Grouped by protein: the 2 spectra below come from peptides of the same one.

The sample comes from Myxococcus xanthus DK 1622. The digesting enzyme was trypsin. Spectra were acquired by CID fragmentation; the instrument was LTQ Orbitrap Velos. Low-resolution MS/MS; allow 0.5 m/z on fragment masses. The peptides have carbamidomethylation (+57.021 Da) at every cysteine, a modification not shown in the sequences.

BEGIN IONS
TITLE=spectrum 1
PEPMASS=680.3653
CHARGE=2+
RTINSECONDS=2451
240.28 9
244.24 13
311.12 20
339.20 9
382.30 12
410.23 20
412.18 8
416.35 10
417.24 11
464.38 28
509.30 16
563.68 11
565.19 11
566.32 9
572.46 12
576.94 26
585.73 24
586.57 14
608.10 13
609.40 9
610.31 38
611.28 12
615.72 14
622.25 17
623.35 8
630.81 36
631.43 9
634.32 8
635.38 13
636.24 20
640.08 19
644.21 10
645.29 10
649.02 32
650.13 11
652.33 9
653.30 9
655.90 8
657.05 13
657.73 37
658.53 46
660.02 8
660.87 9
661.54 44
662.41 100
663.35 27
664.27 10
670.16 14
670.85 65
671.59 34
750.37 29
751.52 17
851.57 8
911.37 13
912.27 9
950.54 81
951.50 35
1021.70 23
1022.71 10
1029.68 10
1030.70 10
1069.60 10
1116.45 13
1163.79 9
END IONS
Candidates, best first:
1) VPAAAPQDTPPAPK 0.99
Peaks accounted for: 950.54 (y(9)) | 610.31 (y(6)) | 630.81 (y(13)²⁺) | 951.50 (y(9)+i) | 671.59 (parent-H2O²⁺) | 750.37 (b(8)) | 410.23 (b(5)) | 311.12 (a(4)) | 751.52 (b(8)+i) | 509.30 (y(5)) | 635.38 (b(7)) | 1116.45 (b(12)) | 244.24 (y(2)) | 382.30 (a(5)) | 611.28 (y(6)+i) | 339.20 (b(4)) | 851.57 (b(9)) | 412.18 (y(4))

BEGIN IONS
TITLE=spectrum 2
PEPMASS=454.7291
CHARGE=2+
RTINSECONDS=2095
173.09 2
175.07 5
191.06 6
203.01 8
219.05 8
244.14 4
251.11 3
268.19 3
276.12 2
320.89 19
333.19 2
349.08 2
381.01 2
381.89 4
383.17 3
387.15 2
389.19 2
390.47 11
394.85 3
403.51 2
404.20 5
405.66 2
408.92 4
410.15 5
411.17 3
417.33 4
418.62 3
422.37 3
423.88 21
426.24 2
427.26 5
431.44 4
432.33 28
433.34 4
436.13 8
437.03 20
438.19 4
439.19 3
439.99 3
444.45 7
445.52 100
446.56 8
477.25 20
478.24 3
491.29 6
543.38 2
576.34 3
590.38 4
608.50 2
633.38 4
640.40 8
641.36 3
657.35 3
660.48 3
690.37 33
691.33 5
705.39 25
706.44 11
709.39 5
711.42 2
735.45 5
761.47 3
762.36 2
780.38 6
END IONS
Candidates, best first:
1) FAGGVSNTR 0.99
Peaks accounted for: 445.52 (parent-H2O²⁺) | 690.37 (y(7)) | 432.33 (b(5)) | 477.25 (y(4)) | 390.47 (y(3)) | 219.05 (b(2)) | 191.06 (a(2)) | 691.33 (y(7)+i) | 175.07 (y(1)) | 433.34 (b(5)+i) | 576.34 (y(5)) | 478.24 (y(4)+i) | 761.47 (y(8)) | 333.19 (b(4))

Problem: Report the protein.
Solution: PEGA domain-containing protein (MXAN_5743, Q1D0E3).

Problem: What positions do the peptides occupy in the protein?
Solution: FAGGVSNTR (385-393), VPAAAPQDTPPAPK (490-503).

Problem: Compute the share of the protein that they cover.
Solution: The peptides cover 23 of the 608 residues, i.e. 4%.